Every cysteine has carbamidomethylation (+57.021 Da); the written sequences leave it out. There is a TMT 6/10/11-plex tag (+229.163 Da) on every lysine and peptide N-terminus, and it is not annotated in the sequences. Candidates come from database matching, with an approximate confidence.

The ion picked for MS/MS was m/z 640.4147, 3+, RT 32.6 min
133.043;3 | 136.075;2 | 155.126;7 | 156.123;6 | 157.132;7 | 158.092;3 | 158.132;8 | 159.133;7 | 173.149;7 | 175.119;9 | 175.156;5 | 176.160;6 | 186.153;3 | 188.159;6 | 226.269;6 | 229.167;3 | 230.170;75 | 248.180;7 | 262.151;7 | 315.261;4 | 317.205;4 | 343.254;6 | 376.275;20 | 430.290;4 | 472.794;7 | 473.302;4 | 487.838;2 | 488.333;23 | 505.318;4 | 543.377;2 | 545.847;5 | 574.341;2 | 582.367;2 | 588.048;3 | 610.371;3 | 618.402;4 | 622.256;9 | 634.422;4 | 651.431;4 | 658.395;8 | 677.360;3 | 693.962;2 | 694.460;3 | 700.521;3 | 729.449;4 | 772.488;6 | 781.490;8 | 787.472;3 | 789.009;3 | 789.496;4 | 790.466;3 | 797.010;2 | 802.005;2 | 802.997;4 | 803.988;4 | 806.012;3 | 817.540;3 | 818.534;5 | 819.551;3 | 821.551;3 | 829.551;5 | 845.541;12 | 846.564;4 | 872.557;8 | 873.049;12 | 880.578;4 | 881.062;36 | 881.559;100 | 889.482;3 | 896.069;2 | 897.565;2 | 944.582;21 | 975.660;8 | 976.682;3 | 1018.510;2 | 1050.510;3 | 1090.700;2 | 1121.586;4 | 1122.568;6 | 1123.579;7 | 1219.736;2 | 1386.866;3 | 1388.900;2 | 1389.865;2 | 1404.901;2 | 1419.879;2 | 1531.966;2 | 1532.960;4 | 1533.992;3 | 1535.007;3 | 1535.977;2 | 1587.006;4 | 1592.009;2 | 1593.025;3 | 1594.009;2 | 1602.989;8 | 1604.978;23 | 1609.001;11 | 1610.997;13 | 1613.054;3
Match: LKEDKLEK - 0.50; or IKEDKLEK - 0.50
Peak identities (top candidate):
- 230.170: whole tag
- 315.261: a1
- 343.254: b1
- 376.275: y1
- 472.794: b4++
- 488.333: y4++
- 505.318: y2
- 545.847: y5++
- 610.371: y6++
- 618.402: y3
- 772.488: b7++
- 829.551: b3
- 944.582: b4
- 975.660: y4
- 1219.736: y6

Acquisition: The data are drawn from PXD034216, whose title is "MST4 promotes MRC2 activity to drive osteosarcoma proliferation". The analysed material came from Homo sapiens. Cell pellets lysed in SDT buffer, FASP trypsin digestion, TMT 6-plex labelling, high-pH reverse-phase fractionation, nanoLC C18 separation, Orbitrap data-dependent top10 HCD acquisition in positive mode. The sample: strain: SaOS-2; material: osteosarcoma cells; tmt mix: MST4 overexpression and empty vector control, three replicates each. Cleaved with trypsin. Instrument: Orbitrap Fusion; fragmentation: HCD.